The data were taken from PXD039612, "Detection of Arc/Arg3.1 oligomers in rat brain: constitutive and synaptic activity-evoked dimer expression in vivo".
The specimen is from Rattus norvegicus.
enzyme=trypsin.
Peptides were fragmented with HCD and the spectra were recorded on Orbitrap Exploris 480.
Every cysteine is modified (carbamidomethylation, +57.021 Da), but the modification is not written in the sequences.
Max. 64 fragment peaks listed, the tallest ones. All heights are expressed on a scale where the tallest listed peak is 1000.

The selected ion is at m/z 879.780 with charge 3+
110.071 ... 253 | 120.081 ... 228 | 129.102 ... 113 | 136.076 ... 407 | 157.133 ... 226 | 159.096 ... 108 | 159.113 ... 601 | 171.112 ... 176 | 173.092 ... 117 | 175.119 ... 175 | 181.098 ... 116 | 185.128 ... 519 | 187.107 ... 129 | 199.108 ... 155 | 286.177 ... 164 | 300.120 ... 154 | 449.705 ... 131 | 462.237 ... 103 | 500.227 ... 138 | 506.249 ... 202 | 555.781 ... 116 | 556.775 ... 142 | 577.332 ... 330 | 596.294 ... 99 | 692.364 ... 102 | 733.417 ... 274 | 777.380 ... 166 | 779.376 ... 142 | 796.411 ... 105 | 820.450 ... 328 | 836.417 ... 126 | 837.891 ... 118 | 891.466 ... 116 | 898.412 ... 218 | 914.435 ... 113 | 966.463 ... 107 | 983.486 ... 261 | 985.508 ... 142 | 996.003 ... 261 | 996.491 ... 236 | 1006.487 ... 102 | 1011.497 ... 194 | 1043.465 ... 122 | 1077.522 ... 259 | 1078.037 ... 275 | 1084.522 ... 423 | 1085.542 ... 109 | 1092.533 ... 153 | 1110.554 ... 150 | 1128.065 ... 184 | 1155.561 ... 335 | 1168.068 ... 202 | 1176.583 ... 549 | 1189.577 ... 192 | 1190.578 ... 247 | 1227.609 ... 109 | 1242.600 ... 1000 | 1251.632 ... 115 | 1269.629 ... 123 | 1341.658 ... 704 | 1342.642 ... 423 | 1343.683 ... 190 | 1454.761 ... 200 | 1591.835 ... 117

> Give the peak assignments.
1242.600 y12 | 1341.658 y13 | 159.113 int(VS-CO) | 1176.583 y22++ | 185.128 b2 | 1084.522 y10 | 136.076 Y immonium | 1155.561 y11 | 577.332 y5 | 820.450 y8 | 733.417 y7 | 983.486 y9 | 996.003 y19++ | 1077.522 y20++ | 110.071 H immonium | 157.133 a2 | 1168.068 y22-NH3++ | 1454.761 y14 | 1128.065 y21++ | 171.112 int(TP-CO) | 175.119 y1 | 286.177 b3 | 199.108 int(TP) | 187.107 int(VS) | 173.092 int(AT) | 1591.835 y15 | 181.098 int(TP-H2O) | 966.463 y9-NH3 | 796.411 y15++

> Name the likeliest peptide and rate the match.
LATPTYGDLNHLVSATM[Dioxidation]SGVTTSLR (high)

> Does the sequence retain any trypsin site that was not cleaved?
Missed sites: 0.